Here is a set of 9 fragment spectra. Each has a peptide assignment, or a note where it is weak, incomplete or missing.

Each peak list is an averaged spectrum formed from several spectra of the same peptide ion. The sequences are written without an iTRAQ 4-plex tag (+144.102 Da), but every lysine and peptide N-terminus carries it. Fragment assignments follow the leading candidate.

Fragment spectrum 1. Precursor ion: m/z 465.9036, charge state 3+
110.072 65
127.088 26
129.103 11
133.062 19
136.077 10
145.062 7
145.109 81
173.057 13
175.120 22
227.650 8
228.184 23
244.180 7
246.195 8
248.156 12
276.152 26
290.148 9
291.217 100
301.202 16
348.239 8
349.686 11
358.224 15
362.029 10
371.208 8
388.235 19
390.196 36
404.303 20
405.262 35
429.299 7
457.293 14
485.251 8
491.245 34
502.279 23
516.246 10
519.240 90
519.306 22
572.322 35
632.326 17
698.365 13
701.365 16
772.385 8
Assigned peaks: 145.109 intact tag, 248.156 a(1), 276.152 b(1), 291.217 y(1), 388.235 y(2)-NH3, 390.196 b(2), 405.262 y(2), 491.245 a(3), 502.279 y(3)-NH3, 519.240 b(3), 519.306 y(3), 632.326 b(4), 698.365 precursor^2
Top hit: MNELNMNNK (0.99)

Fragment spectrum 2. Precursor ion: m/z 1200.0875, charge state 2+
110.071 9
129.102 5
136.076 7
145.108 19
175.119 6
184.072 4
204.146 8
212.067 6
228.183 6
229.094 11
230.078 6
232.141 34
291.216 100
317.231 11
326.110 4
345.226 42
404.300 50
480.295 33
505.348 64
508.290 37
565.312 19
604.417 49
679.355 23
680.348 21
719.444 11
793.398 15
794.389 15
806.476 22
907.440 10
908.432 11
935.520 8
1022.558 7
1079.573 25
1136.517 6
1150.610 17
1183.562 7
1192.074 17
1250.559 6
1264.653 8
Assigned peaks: 136.076 imm(Y), 145.108 intact tag, 204.146 a(1), 229.094 int(NN), 232.141 b(1), 291.216 y(1), 317.231 a(2), 345.226 b(2), 404.300 y(2), 480.295 a(3), 505.348 y(3), 508.290 b(3), 565.312 b(4), 604.417 y(4), 679.355 b(5), 680.348 b(5) M+1, 719.444 y(5), 793.398 b(6), 794.389 b(6) M+1, 806.476 y(6), 907.440 b(7), 908.432 b(7) M+1, 935.520 y(7), 1022.558 y(8), 1079.573 y(9), 1150.610 y(10), 1264.653 y(11)
Top hit: SLYGNNNNNNAGSESDVTLK (0.99)
Source protein: High molecular weight rhoptry protein 2 (RhopH2, C0H571)

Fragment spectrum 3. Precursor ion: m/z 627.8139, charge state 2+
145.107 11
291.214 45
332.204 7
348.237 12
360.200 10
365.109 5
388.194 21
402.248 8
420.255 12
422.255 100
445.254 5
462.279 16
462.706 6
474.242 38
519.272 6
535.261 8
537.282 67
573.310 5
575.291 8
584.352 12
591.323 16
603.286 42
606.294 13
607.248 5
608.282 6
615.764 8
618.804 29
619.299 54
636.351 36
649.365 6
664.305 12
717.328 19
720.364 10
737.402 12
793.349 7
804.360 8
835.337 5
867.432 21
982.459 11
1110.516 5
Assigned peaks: 145.107 intact tag, 291.214 y(1), 348.237 y(2), 360.200 a(2), 388.194 b(2), 445.254 y(3)-NH3, 462.279 y(3), 535.261 b(3), 573.310 y(4)-H2O, 591.323 y(4), 618.804 precursor-H2O^2, 619.299 precursor-NH3^2, 664.305 b(4), 720.364 y(5), 793.349 b(5), 867.432 y(6), 982.459 y(7)
Top hit: QDFEENGK (0.99)

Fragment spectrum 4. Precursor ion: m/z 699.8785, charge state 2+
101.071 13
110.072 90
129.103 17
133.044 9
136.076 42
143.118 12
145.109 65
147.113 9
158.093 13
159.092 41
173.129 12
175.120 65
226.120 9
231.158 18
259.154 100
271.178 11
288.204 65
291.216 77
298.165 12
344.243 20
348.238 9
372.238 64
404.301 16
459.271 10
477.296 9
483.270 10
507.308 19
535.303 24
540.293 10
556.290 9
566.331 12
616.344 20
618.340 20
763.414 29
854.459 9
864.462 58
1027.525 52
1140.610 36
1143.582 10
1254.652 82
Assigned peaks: 101.071 imm(Q), 136.076 imm(Y), 145.109 intact tag, 158.093 y(1)-NH3, 175.120 y(1), 231.158 a(1), 259.154 b(1), 271.178 y(2)-NH3, 288.204 y(2), 344.243 a(2), 372.238 b(2), 507.308 a(3), 535.303 b(3), 616.344 y(5), 618.340 b(4)-H2O, 763.414 y(6), 854.459 b(6), 864.462 y(7), 1027.525 y(8), 1140.610 y(9)
Top hit: NLYTFAQEIR (0.99)

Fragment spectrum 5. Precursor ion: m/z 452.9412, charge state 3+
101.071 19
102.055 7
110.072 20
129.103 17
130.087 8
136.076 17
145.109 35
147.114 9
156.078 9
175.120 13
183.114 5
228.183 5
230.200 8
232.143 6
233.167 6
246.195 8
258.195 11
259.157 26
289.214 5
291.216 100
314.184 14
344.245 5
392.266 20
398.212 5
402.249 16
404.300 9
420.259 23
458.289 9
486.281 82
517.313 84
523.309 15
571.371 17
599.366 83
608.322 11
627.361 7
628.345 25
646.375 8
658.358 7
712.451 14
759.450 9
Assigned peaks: 101.071 imm(Q), 102.055 imm(E), 145.109 intact tag, 291.216 y(1), 314.184 y(4)-H2O^2, 344.245 a(2), 402.249 y(2)-H2O, 420.259 y(2), 458.289 a(3), 486.281 b(3), 517.313 y(3), 571.371 a(4), 599.366 b(4), 627.361 y(4)-H2O, 628.345 y(4)-NH3, 712.451 b(5)
Top hit: NINLIQPEK (0.99)

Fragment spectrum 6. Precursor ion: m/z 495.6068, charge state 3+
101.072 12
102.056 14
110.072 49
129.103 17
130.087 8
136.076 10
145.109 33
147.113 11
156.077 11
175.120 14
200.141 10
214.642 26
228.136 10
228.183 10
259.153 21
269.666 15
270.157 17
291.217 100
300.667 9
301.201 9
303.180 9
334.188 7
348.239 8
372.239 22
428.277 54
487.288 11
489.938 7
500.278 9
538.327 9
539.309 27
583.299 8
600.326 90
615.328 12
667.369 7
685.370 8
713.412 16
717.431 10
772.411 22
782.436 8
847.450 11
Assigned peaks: 101.072 imm(Q), 102.056 imm(E), 110.072 imm(H), 145.109 intact tag, 200.141 int(LN-CO), 214.642 y(2)^2, 228.136 int(LN), 259.153 b(1), 270.157 y(3)-NH3^2, 291.217 y(1), 334.188 y(4)-H2O^2, 372.239 b(2), 428.277 y(2), 489.938 precursor-NH3^3, 500.278 y(7)^2, 538.327 y(3)-H2O, 539.309 y(3)-NH3, 583.299 b(4)-NH3, 600.326 b(4), 667.369 y(4)-H2O, 713.412 b(5), 772.411 y(5), 782.436 b(6)-H2O
Top hit: NLNNLSEQHK (0.99)

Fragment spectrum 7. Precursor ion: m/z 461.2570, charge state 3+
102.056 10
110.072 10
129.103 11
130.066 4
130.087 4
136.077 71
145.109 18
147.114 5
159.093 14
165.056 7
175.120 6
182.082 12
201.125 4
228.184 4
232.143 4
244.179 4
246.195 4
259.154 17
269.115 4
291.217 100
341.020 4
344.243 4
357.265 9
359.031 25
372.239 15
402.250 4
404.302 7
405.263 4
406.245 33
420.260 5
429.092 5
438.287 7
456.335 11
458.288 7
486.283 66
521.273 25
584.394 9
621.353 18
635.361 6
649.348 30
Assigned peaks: 136.077 imm(Y), 145.109 intact tag, 259.154 b(1), 291.217 y(1), 344.243 a(2), 372.239 b(2), 406.245 y(2), 458.288 a(3), 486.283 b(3), 521.273 y(3), 621.353 a(4), 649.348 b(4)
Top hit: NINYVLDDK (0.99)

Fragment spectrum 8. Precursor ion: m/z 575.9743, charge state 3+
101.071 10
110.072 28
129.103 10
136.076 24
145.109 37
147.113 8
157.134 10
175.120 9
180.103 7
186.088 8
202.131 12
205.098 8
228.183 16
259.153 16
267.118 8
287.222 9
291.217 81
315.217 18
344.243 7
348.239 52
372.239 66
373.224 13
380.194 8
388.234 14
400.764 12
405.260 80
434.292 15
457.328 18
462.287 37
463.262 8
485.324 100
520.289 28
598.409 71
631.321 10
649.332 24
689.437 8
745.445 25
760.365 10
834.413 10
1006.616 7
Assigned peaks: 101.071 imm(Q), 145.109 intact tag, 186.088 int(GQ), 205.098 int(FG), 259.153 b(1), 291.217 y(1), 344.243 a(2), 372.239 b(2), 380.194 y(5)-H2O^2, 388.234 y(2)-NH3, 405.260 y(2), 457.328 a(3), 485.324 b(3), 520.289 y(3), 598.409 b(4), 631.321 y(4)-H2O, 649.332 y(4), 745.445 b(5), 760.365 y(5)-NH3, 834.413 y(6)
Top hit: NLIIM[Oxidation]FGQEDNK (0.99)

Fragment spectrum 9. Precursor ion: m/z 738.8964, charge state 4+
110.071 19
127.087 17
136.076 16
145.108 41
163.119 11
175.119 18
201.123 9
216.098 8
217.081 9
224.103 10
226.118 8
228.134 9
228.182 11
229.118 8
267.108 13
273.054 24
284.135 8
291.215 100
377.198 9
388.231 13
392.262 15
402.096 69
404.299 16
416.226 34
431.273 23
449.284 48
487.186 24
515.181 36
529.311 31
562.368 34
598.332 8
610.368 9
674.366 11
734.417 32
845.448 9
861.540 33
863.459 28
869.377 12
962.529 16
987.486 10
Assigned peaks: 145.108 intact tag, 291.215 y(1), 431.273 y(5)^2, 598.332 b(5)-NH3, 674.366 y(22)^4, 734.417 precursor-H2O^4, 861.540 y(5)
Top hit: NGVISQENVFDTSESLNLPSNKK (0.60)

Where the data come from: Taxon: Plasmodium falciparum. How were the ions fragmented? By HCD.